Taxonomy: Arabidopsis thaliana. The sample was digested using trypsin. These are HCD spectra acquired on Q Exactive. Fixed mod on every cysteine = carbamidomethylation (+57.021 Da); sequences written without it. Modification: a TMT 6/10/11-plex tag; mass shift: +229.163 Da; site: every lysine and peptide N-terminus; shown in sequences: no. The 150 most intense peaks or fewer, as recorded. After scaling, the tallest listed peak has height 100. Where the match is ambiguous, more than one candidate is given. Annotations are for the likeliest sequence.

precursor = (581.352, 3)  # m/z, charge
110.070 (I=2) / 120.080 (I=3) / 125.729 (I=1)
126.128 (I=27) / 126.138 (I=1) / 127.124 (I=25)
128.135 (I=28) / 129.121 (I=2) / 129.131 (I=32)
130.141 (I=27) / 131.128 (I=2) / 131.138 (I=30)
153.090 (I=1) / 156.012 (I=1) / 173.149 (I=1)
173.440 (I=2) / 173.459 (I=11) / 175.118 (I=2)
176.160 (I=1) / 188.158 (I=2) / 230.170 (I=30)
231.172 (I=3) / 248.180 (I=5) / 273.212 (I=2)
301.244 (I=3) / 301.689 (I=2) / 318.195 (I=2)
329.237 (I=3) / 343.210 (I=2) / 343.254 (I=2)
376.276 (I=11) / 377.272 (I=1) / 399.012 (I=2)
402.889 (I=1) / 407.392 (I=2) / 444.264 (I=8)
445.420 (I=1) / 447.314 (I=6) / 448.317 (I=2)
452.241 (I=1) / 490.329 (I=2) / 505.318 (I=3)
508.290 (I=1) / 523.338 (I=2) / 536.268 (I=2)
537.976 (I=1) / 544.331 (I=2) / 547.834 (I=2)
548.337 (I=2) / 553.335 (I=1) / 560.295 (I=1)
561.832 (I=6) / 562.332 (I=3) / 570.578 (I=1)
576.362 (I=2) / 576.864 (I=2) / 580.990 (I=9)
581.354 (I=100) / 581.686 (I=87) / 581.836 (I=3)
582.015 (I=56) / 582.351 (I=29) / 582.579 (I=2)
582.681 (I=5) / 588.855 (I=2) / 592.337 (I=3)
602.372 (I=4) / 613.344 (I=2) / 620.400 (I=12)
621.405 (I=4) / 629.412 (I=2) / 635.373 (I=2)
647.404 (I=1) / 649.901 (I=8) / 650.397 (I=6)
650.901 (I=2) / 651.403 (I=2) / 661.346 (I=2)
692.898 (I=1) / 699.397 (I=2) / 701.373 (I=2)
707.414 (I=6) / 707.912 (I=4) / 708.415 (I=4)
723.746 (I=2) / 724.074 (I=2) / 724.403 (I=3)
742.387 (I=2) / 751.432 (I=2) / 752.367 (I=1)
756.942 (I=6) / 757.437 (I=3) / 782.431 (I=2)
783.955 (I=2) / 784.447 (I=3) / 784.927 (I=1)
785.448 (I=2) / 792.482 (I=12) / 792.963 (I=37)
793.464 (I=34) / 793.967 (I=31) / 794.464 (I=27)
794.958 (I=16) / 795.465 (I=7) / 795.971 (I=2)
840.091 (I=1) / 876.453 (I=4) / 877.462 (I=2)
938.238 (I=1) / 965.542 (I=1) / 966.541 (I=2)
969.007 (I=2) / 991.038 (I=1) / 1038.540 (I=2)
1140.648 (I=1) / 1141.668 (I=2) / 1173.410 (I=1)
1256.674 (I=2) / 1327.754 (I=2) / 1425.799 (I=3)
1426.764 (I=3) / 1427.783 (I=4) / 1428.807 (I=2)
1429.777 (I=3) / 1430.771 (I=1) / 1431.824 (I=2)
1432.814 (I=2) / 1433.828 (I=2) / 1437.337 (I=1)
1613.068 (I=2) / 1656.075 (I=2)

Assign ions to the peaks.
581.354 → parent+++
581.686 → parent+++ 13C
582.015 → parent+++ 13C2
129.131 → reporter
131.138 → reporter
230.170 → cleaved tag
582.351 → parent+++ 13C3
128.135 → reporter
130.141 → reporter
126.128 → reporter
127.124 → reporter
620.400 → y(3)+
376.276 → y(1)+
444.264 → b(2)+
649.901 → y(7)++
707.414 → y(8)++
561.832 → b(6)++
650.397 → y(7)++ 13C
621.405 → y(3)+ 13C
707.912 → y(8)++ 13C
708.415 → y(8)++ 13C2
120.080 → immonium F
301.244 → a(1)+
231.172 → cleaved tag 13C
562.332 → b(6)++ 13C
329.237 → b(1)+
576.362 → y(6)++
650.901 → y(7)++ 13C2
651.403 → y(7)++ 13C3
523.338 → y(2)+
576.864 → y(6)++ 13C

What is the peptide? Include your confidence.
1) VDFSSKPFK (98%)

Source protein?
Thioredoxin reductase 1, mitochondrial (NTR1, Q39243), residues 137 to 145 (not unique: other genes encoding it, 8).

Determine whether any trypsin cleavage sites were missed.
No missed cleavages.

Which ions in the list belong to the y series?
y1, y2, y3, y6, y7 and y8.

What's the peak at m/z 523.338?
Ion y(2)+ is the peak at m/z 523.338: the last 2 residues (FK), charge 1+.